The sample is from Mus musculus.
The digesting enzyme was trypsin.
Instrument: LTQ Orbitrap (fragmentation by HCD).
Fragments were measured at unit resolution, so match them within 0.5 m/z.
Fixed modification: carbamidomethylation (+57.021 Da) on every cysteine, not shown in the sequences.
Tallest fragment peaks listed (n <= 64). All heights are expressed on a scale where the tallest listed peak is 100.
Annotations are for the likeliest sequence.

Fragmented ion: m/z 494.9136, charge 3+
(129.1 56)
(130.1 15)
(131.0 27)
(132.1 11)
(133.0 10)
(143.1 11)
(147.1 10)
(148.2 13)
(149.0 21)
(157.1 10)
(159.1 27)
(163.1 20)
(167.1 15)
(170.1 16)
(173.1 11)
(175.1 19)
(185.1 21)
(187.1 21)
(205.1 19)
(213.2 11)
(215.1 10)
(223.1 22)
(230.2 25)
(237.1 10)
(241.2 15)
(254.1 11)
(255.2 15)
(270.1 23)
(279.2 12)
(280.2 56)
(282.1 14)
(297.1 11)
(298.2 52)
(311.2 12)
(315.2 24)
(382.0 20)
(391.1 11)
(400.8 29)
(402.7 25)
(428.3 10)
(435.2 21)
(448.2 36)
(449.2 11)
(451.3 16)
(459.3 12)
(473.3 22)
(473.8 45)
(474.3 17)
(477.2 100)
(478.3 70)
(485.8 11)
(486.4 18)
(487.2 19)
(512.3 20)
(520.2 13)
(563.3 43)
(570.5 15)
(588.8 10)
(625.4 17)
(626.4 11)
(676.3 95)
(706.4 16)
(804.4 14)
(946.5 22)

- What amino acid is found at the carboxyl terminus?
  R = arginine.

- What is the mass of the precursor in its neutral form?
  The calculation (m/z − 1.00728) × 3 returns 1481.719 Da.

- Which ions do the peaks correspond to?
  y1 at 175.1; y3^2+ at 213.2; y4 at 512.3; y5 at 625.4; y6^2+ at 382.0; y8 at 946.5; y8^2+ at 473.8; b8^2+ at 486.4; b3-H2O at 391.1; b4-NH3 at 520.2; b8-H2O^2+ at 477.2; a2 at 280.2

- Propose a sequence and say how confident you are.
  {"CFTQPSHLSIHR": "99%"}

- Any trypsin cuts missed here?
  There are none.

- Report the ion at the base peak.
  The ion at m/z 477.2 is b8-H2O^2+, corresponding to the first 8 residues (CFTQPSHL), charge 2+ after loss of water.

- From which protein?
  Zinc finger protein 600 (Zfp600, A2A7V0), residues 343 to 354 (not unique: other genes encoding it, 2).

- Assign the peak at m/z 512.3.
  m/z 512.3 is y4: the last 4 residues (SIHR), charge 1+.